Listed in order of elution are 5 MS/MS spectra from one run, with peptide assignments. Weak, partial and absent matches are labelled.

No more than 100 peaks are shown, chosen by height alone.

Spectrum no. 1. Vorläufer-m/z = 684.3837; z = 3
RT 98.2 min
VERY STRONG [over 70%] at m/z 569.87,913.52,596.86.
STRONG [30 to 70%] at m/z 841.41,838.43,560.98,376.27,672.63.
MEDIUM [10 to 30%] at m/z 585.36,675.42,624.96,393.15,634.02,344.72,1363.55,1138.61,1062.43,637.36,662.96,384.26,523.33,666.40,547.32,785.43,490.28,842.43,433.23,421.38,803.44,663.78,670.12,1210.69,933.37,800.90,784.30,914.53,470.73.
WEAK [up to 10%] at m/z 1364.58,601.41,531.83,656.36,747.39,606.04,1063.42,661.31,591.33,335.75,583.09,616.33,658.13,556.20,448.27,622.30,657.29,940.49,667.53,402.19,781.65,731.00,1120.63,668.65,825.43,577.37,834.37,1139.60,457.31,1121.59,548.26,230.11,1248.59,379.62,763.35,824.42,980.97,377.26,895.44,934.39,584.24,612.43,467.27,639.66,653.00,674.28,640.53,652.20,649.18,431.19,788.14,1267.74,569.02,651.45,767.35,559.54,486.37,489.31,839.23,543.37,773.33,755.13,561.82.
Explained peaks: 376.27 (y1), 523.33 (y2), 637.36 (y3), 784.30 (y4), 841.41 (y5), 421.38 (y5++), 940.49 (y6), 470.73 (y6++), 1138.61 (y8), 569.87 (y8++), 634.02 (y9++), 457.31 (b2), 585.36 (b3), 785.43 (b5), 913.52 (b6), 1210.69 (b9), 606.04 (b9++), 1267.74 (b10), 838.43 (b13++), 824.42 (y5-NH3), 1120.63 (y8-H2O), 560.98 (y8-H2O++), 624.96 (y9-H2O++), 675.42 (y10-H2O++), 666.40 (b4-H2O), 547.32 (b8-H2O++), 596.86 (b9-H2O++), 377.26 (y1 13C), 667.53 (b4-H2O 13C), 842.43 (y5 13C), 914.53 (b6 13C), 1139.60 (y8 13C)
Possible identities:
1. [+229.1629]-NLQVTQPTVGM[+15.9949]NFK[+229.1629], 99%
Mods: a TMT 6/10/11-plex tag on the N-terminus, oxidation on M11 and a TMT 6/10/11-plex tag on K14
Monoisotopic mass: 2050.1287 Da
Protein: Small ribosomal subunit protein eS17 (RPS17, P08708)
Residues whose order the peaks leave open: N1-L2, V4-T5, P7-T8

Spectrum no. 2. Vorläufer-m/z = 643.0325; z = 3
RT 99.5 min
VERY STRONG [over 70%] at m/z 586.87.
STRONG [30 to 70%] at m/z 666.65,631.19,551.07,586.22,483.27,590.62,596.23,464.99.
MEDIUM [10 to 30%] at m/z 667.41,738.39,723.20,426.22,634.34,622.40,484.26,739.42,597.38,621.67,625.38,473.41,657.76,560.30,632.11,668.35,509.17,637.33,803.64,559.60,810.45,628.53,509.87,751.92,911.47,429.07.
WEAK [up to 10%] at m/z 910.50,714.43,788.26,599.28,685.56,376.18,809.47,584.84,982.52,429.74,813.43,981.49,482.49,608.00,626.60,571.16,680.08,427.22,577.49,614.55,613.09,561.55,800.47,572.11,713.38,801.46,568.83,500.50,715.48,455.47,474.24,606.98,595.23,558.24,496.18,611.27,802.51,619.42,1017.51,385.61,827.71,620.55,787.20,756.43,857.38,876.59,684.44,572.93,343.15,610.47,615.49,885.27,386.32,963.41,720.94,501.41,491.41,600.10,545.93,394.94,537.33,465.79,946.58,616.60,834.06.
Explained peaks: no ion series assigned
Possible identities: unassigned

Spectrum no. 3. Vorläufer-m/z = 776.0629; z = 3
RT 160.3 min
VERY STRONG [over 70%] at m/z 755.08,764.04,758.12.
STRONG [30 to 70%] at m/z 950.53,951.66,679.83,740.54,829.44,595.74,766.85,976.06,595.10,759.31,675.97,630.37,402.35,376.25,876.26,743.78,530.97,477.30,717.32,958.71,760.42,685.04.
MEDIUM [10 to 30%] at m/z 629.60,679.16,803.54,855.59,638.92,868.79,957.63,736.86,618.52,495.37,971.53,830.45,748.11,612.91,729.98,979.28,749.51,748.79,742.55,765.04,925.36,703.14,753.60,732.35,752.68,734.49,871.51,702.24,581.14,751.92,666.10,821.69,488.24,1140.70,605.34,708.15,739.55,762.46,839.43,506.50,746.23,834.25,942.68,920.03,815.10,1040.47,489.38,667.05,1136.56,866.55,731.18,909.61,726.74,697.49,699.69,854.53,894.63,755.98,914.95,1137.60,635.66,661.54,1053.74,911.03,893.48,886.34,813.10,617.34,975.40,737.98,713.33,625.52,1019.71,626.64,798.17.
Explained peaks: 488.24 (y4), 617.34 (y5), 893.48 (y7), 950.53 (y8), 1136.56 (y10), 803.54 (b5), 402.35 (b5++), 495.37 (b6++), 530.97 (b7++), 638.92 (b9++), 717.32 (b11++), 976.06 (b15++), 1019.71 (b16++), 1137.60 (y10 13C)
Possible identities:
1. [+229.1629]-YSGEHWAESVGYLEISLR selected as M+1, 99%
Mods: a TMT 6/10/11-plex tag on the N-terminus
Monoisotopic mass: 2324.1640 Da
Protein: Cartilage-associated protein (CRTAP, O75718)
Residues whose order the peaks leave open: Y1-H5, Y12-L13, L17-R18

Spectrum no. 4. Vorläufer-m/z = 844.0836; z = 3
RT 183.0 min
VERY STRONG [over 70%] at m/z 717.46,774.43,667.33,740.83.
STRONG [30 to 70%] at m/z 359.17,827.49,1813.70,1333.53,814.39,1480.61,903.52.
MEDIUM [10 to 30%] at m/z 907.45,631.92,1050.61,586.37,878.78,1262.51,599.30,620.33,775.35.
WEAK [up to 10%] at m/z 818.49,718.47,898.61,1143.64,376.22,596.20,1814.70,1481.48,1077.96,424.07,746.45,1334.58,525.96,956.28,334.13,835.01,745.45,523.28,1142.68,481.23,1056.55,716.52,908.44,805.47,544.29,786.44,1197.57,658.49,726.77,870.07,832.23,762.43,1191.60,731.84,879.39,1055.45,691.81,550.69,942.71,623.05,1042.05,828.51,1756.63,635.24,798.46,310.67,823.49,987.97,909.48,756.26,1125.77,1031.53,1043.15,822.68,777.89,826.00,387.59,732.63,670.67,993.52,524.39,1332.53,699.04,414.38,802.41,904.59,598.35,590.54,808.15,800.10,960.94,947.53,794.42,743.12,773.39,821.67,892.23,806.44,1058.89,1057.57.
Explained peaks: 376.22 (y1), 523.28 (y2), 620.33 (y3), 310.67 (y3++), 717.46 (y4), 774.43 (y5), 903.52 (y6), 1050.61 (y7), 1197.57 (y8), 599.30 (y8++), 1058.89 (y17++), 414.38 (b2), 802.41 (b6), 1031.53 (b8), 1191.60 (b9), 596.20 (b9++), 1262.51 (b10), 631.92 (b10++), 1333.53 (b11), 667.33 (b11++), 1480.61 (b12), 740.83 (b12++), 814.39 (b13++), 878.78 (b14++), 1813.70 (b15), 907.45 (b15++), 1077.96 (b18++), 898.61 (b15-H2O++), 544.29 (a4), 359.17 (y4++ or y1-NH3), 718.47 (y4 13C), 775.35 (y5 13C), 904.59 (y6 13C), 1334.58 (b11 13C), 1481.48 (b12 13C), 1814.70 (b15 13C)
Possible identities:
1. [+229.1629]-LATGS[+27.9949]DDNC[+57.0215]AAFFEGPPFK[+229.1629], 60%
2. [+229.1629]-LAT[+27.9949]GSDDNC[+57.0215]AAFFEGPPFK[+229.1629], 25%
Protein: WD repeat-containing protein 1 (WDR1, O75083)

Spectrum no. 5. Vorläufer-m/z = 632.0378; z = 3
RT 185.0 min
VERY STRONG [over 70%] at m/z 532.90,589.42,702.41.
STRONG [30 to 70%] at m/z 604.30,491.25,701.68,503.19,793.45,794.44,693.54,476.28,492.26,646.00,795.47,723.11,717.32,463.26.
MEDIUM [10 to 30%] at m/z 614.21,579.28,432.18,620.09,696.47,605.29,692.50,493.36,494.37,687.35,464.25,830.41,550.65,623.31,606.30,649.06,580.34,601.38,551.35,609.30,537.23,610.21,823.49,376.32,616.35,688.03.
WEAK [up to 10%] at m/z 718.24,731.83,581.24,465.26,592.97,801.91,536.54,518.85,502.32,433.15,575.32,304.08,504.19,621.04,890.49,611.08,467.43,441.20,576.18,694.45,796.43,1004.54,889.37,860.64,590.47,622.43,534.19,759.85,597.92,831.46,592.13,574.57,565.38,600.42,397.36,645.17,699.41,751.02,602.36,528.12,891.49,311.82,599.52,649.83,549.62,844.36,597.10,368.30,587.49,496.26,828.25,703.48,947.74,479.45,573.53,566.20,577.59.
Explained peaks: 304.08 (y2), 432.18 (y3), 503.19 (y4), 604.30 (y5), 717.32 (y6), 830.41 (y7), 537.23 (y9++), 693.54 (y12++), 622.43 (b4), 476.28 (b7++), 532.90 (b8++), 589.42 (b9++), 646.00 (b10++), 696.47 (b11++), 731.83 (b12++), 860.64 (b14++), 491.25 (b3-H2O), 723.11 (b12-H2O++), 433.15 (y3 13C), 504.19 (y4 13C), 605.29 (y5 13C), 718.24 (y6 13C), 831.46 (y7 13C)
Possible identities:
1. [+229.1629]-AAHIISELILTAQER, 99%
Mods: a TMT 6/10/11-plex tag on the N-terminus
Monoisotopic mass: 1893.0887 Da
Protein: Far upstream element-binding protein 3 (FUBP3, Q96I24)
Residues whose order the peaks leave open: A1-H3, I5-S6

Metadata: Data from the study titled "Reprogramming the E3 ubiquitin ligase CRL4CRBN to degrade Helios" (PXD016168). The biological material was derived from Homo sapiens. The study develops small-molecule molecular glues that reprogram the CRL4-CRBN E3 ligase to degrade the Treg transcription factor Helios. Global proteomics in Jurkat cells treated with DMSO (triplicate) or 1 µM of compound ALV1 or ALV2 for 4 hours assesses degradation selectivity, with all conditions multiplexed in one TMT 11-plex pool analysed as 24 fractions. The sample: run type: fraction series; strain: Jurkat; material: cells; health: T-cell acute lymphoblastic leukemia cell line; time: 4 hours; tmt channels: vehicle (DMSO) x3, ALV1 1 µM, ALV2 1 µM; fraction: 1. The digestion used trypsin. For these measurements the instrument was Orbitrap Fusion Lumos and fragmentation was done by CID. Fragment masses are of low resolution, good to about 0.5 m/z.